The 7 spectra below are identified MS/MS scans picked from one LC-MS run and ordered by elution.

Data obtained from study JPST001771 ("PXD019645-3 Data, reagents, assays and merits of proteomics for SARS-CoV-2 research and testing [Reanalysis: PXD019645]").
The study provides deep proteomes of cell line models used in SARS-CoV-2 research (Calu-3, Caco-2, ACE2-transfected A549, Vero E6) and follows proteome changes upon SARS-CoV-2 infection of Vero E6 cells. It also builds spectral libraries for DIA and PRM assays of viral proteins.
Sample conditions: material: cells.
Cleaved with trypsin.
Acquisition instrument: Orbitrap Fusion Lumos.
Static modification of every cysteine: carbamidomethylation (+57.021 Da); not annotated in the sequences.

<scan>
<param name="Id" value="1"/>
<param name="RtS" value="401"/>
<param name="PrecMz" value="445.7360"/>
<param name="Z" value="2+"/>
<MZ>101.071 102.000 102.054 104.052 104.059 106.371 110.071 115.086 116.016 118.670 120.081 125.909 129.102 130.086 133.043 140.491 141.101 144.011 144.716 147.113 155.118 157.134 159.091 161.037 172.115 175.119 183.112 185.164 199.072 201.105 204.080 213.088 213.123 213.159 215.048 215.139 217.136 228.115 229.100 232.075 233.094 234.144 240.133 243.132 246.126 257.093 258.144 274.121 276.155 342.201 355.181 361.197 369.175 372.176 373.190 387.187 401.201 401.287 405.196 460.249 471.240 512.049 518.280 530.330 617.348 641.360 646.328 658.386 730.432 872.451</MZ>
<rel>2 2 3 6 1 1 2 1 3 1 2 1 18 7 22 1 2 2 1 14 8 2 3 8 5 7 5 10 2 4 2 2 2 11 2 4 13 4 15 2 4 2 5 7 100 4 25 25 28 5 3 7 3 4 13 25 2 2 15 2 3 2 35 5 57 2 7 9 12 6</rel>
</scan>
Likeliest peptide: CLVLEEK
Confidence: confident, 99%
Mods: only the fixed ones
Precursor error: -0.5 ppm
Cleavages seen: 6 of 6
Precursor neutral mass: 889.457 Da
Order not fixed by the main ion series: none
Peak labels: Imm-E (102.054) | y1-H2O (129.102) | y1-NH3 (130.086) | a1 (133.043) | y1 (147.113) | internal-LV-CO (185.164) | internal-LV (213.159) | internal-LE-CO (215.139) | internal-LE (243.132) | a2 (246.126) | y2-H2O (258.144) | b2 (274.121) | y2 (276.155) | internal-VLE (342.201) | b3-H2O (355.181) | internal-LEE (372.176) | b3 (373.190) | y3-H2O (387.187) | y3 (405.196) | internal-VLEE (471.240) | y4 (518.280) | y5 (617.348) | y6 (730.432)

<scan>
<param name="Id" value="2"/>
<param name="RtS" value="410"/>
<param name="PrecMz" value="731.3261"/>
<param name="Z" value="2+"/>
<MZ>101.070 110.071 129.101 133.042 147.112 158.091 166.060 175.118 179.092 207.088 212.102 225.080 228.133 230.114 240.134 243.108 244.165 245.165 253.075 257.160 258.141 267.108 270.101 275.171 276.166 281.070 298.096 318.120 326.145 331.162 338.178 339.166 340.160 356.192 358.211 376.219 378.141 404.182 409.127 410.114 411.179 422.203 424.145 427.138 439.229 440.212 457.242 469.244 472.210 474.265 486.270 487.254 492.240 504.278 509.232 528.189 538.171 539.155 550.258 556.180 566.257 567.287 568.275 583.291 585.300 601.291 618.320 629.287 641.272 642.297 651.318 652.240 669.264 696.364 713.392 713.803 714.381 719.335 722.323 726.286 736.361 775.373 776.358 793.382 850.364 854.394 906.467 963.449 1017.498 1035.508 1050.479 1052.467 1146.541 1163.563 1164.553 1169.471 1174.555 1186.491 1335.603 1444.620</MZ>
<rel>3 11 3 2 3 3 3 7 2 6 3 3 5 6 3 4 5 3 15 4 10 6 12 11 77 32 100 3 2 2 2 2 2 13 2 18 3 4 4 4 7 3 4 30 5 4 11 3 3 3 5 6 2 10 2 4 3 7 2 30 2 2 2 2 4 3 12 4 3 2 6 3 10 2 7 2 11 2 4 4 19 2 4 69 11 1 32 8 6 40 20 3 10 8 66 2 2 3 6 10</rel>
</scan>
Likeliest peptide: CHEEIGPFTDTR
Confidence: confident, 99%
Mods: only the fixed ones
Precursor error: +1.5 ppm
Cleavages seen: 8 of 11
Precursor neutral mass: 1460.638 Da
Order not fixed by the main ion series: C1-H2, P7-F8, T9-D10
Peak labels: Imm-H (110.071) | a1 (133.042) | y1-NH3 (158.091) | y1 (175.118) | internal-HE (267.108) | a2 (270.101) | y2 (276.166) | b2 (298.096) | b3-H2O (409.127) | b3 (427.138) | y4 (492.240) | internal-HEEI (509.232) | a4 (528.189) | b4-H2O (538.171) | b4 (556.180) | a5 (641.272) | y11-H2O(2+) (642.297) | b5 (669.264) | y6-NH3 (719.335) | p-H2O(2+) (722.323) | b6 (726.286) | y6 (736.361) | y7-H2O (775.373) | y7-NH3 (776.358) | y7 (793.382) | y8 (906.467) | y9-H2O (1017.498) | y9 (1035.508) | y10-H2O (1146.541) | y10 (1164.553) | b10 (1186.491)

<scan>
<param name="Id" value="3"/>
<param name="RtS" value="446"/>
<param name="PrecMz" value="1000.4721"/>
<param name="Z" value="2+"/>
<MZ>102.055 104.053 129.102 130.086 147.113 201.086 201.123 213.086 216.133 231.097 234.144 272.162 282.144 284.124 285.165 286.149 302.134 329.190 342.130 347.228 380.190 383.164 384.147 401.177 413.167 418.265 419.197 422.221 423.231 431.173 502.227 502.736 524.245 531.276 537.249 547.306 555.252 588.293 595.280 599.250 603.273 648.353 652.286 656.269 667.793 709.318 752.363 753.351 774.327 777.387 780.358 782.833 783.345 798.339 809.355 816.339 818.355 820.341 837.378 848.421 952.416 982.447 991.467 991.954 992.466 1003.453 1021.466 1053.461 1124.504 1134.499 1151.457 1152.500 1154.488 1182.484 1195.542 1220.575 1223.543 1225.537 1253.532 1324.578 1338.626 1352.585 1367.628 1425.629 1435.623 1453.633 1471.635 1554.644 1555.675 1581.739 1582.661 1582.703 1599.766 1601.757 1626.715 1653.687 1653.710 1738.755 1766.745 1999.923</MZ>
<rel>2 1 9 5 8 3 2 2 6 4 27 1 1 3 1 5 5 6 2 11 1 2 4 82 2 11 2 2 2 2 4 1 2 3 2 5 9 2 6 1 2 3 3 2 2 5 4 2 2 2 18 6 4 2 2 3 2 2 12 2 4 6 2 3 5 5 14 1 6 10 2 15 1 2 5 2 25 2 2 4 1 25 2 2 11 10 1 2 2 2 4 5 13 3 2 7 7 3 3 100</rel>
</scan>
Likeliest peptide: REDPGPGAGPSMAETEALSK
Confidence: confident, 99%
Mods: none
Precursor error: -1.0 ppm
Cleavages seen: 15 of 19
Precursor neutral mass: 1998.930 Da
Order not fixed by the main ion series: R1-E2, P4-G5, P6-G7, P10-S11
Peak labels: Imm-E (102.055) | Imm-M (104.053) | y1-H2O (129.102) | y1-NH3 (130.086) | y1 (147.113) | internal-AE (201.086) | internal-LS (201.123) | internal-DP (213.086) | y2-H2O (216.133) | internal-ET (231.097) | y2 (234.144) | internal-AET-H2O (284.124) | b2 (286.149) | internal-AET (302.134) | internal-EDP (342.130) | y3 (347.228) | internal-PGPGA (380.190) | b3-H2O (383.164) | b3-NH3 (384.147) | b3 (401.177) | y4 (418.265) | internal-AETE (431.173) | b11-H2O(2+) (502.227) | y5 (547.306) | b5 (555.252) | b13-H2O(2+) (603.273) | y6 (648.353) | b14-H2O(2+) (667.793) | b7 (709.318) | a8 (752.363) | y7 (777.387) | b8 (780.358) | b16-H2O(2+) (782.833) | b17-H2O(2+) (818.355) | b9 (837.378) | p-H2O(2+) (991.467) | p-NH3(2+) (991.954) | b11-H2O (1003.453) | b11 (1021.466) | a12 (1124.504) | b12-H2O (1134.499) | b12 (1152.500) | a13 (1195.542) | y12 (1220.575) | b13 (1223.543) | b14 (1352.585) | a15 (1425.629) | b15-H2O (1435.623) | b15 (1453.633) | y17-H2O (1581.739) | b16 (1582.661) | y17 (1599.766) | b17 (1653.710) | p (1999.923)

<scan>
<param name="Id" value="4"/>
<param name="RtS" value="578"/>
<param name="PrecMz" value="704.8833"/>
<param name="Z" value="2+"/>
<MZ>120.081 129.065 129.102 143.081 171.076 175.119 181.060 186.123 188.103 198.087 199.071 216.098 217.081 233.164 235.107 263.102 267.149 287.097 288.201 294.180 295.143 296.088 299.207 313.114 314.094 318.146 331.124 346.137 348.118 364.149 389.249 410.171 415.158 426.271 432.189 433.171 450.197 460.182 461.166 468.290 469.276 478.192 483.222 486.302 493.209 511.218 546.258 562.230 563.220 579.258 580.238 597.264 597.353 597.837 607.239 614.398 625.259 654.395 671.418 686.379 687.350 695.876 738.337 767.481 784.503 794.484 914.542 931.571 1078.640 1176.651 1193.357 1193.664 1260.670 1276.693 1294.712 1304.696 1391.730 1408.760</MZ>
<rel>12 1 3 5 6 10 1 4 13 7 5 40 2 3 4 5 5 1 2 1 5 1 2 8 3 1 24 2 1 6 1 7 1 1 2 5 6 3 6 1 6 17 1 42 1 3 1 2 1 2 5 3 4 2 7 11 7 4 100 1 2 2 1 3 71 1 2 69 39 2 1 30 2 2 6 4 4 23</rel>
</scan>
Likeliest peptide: NTDFFIGKPTLR
Confidence: confident, 99%
Mods: none
Precursor error: +0.7 ppm
Cleavages seen: 11 of 11
Precursor neutral mass: 1407.752 Da
Order not fixed by the main ion series: none
Peak labels: Imm-F (120.081) | y1 (175.119) | internal-GK (186.123) | a2 (188.103) | b2-H2O (198.087) | b2-NH3 (199.071) | b2 (216.098) | internal-TD (217.081) | internal-DF-CO (235.107) | internal-DF (263.102) | internal-FF-CO (267.149) | y2 (288.201) | internal-FF (295.143) | internal-IGK (299.207) | b3-H2O (313.114) | b3-NH3 (314.094) | b3 (331.124) | internal-TDF-H2O (346.137) | internal-TDF (364.149) | y3 (389.249) | internal-DFF (410.171) | a4 (450.197) | b4-H2O (460.182) | b4-NH3 (461.166) | y4-H2O (468.290) | y4-NH3 (469.276) | b4 (478.192) | y4 (486.302) | internal-TDFF (511.218) | a5 (597.264) | y5 (614.398) | b5 (625.259) | y6-NH3 (654.395) | y6 (671.418) | p-H2O(2+) (695.876) | b6 (738.337) | y7-NH3 (767.481) | y7 (784.503) | y8-NH3 (914.542) | y8 (931.571) | y9 (1078.640) | y10 (1193.664) | y11-H2O (1276.693) | y11 (1294.712) | p (1408.760)

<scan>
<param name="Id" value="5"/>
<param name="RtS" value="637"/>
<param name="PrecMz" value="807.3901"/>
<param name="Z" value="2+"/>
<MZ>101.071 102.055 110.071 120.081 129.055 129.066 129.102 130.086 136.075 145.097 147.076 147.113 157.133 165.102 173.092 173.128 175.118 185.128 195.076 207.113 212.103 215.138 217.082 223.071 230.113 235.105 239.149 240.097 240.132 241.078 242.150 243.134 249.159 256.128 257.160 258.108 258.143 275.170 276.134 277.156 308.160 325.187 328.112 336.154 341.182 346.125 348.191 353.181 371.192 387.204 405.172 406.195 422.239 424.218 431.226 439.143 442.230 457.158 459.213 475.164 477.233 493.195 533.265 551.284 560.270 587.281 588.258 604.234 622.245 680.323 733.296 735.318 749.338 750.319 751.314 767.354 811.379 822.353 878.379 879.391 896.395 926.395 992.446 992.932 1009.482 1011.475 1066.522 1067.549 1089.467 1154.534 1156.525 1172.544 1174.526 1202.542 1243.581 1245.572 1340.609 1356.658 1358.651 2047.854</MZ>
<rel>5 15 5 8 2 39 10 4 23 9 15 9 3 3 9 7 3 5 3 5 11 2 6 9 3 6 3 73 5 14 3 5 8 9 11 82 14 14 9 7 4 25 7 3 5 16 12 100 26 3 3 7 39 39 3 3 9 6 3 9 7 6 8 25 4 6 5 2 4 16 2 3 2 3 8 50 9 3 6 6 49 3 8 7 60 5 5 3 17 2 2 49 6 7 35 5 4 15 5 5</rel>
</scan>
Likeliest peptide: EQLAYLESEEFQK
Confidence: confident, 99%
Mods: none
Precursor error: +2.2 ppm
Cleavages seen: 11 of 12
Precursor neutral mass: 1612.766 Da
Order not fixed by the main ion series: E1-Q2
Peak labels: Imm-Q (101.071) | a1 (102.055) | Imm-F (120.081) | y1-H2O (129.102) | y1-NH3 (130.086) | Imm-Y (136.075) | y1 (147.113) | internal-LA-CO (157.133) | internal-LA (185.128) | internal-AY-CO (207.113) | internal-LE-CO (215.138) | internal-ES (217.082) | a2 (230.113) | internal-AY (235.105) | b2-H2O (240.097) | internal-QL (242.150) | internal-LE (243.134) | internal-YL-CO (249.159) | y2-H2O (257.160) | b2 (258.108) | y2-NH3 (258.143) | y2 (275.170) | internal-FQ (276.134) | internal-YL (277.156) | internal-ESE-H2O (328.112) | internal-ESE (346.125) | internal-LAY (348.191) | b3-H2O (353.181) | b3 (371.192) | internal-YLE (406.195) | y3 (422.239) | b4-H2O (424.218) | b4 (442.230) | internal-ESEE (475.164) | internal-AYLE (477.233) | internal-SEEF (493.195) | y4 (551.284) | b5-H2O (587.281) | y5 (680.323) | y6-H2O (749.338) | y6 (767.354) | y7-H2O (878.379) | y7 (896.395) | y8-NH3 (992.446) | y8 (1009.482) | y9-H2O (1154.534) | y9 (1172.544) | b10-H2O (1174.526) | y10 (1243.581) | y11 (1356.658)

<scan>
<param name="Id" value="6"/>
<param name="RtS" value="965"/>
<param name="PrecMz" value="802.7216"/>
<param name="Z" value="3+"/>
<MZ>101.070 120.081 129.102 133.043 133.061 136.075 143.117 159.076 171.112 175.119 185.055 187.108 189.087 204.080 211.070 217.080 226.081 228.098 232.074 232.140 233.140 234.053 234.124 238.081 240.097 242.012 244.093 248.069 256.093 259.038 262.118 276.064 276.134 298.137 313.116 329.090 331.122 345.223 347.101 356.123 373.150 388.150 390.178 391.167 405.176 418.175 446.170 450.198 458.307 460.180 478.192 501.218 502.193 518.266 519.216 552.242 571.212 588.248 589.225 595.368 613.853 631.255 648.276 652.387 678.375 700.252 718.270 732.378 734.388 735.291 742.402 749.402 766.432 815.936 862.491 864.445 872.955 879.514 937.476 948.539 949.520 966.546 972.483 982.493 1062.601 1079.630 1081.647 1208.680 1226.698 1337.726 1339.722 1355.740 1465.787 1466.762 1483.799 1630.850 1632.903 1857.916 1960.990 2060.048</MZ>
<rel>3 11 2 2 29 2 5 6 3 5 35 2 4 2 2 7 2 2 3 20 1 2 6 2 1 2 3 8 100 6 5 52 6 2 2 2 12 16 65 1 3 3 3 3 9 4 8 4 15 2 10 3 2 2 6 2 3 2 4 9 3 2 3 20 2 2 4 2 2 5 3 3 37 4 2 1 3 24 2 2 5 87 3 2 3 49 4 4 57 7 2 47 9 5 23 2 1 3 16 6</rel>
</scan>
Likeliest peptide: DCAVSENFQEFLSLNGHLLGR
Confidence: confident, 99%
Mods: only the fixed ones
Precursor error: -0.2 ppm
Cleavages seen: 19 of 20
Precursor neutral mass: 2405.143 Da
Order not fixed by the main ion series: D1-C2
Peak labels: Imm-Q (101.070) | Imm-F (120.081) | Imm-C(cam) (133.043) | internal-AV-CO (143.117) | internal-AV (171.112) | y1 (175.119) | internal-VS (187.108) | internal-SE-CO (189.087) | internal-CA-CO (204.080) | internal-SE (217.080) | internal-EN-H2O (226.081) | internal-CA (232.074) | y2 (232.140) | internal-NF-CO (234.124) | internal-EN (244.093) | a2 (248.069) | internal-NF (262.118) | b2 (276.064) | internal-FQ (276.134) | internal-SEN-H2O (313.116) | b3-H2O (329.090) | internal-SEN (331.122) | y3 (345.223) | b3 (347.101) | internal-NFQ (390.178) | internal-FQE (405.176) | a4 (418.175) | b4 (446.170) | y4 (458.307) | internal-SENF (478.192) | internal-ENFQ (519.216) | internal-FQEF (552.242) | y5 (595.368) | y11(2+) (613.853) | y6 (652.387) | y12(2+) (678.375) | y13(2+) (742.402) | y7-NH3 (749.402) | y7 (766.432) | y14(2+) (815.936) | y8-NH3 (862.491) | y15-NH3(2+) (864.445) | y15(2+) (872.955) | y8 (879.514) | y16(2+) (937.476) | y9-H2O (948.539) | y9-NH3 (949.520) | y9 (966.546) | y17-NH3(2+) (972.483) | y10-NH3 (1062.601) | y10 (1079.630) | y11-H2O (1208.680) | y11 (1226.698) | y12-H2O (1337.726) | y12 (1355.740) | y13-H2O (1465.787) | y13-NH3 (1466.762) | y13 (1483.799) | y17 (1960.990) | y18 (2060.048)

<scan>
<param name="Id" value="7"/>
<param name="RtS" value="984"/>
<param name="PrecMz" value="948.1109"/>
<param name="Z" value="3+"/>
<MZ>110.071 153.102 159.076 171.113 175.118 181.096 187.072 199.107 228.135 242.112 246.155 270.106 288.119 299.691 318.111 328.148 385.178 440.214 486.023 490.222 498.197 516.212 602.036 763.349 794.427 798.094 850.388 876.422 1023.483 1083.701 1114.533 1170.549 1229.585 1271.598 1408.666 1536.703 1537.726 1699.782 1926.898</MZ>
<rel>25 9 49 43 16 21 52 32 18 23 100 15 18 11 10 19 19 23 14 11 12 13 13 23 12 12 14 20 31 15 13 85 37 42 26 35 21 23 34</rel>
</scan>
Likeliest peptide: DATPTEGMINLYGAHTFFLCLEDAR
Confidence: confident, 99%
Mods: only the fixed ones
Precursor error: +0.2 ppm
Cleavages seen: 17 of 24
Precursor neutral mass: 2841.311 Da
Order not fixed by the main ion series: D1-A2, T5-E6, G7-I9, N10-L11, G13-A14, C20-L21
Peak labels: Imm-H (110.071) | a2 (159.076) | internal-TP-CO (171.113) | y1 (175.118) | y3(2+) (181.096) | b2 (187.072) | internal-TP (199.107) | internal-IN (228.135) | y2 (246.155) | b3-H2O (270.106) | b3 (288.119) | internal-EGM (318.111) | internal-PTE (328.148) | b4 (385.178) | y4 (490.222) | internal-PTEGM (516.212) | y6 (763.349) | y14(2+) (850.388) | y7 (876.422) | y8 (1023.483) | y19(2+) (1114.533) | y9 (1170.549) | y21(2+) (1229.585) | y10 (1271.598) | y11 (1408.666) | y13 (1536.703) | y14 (1699.782) | y16 (1926.898)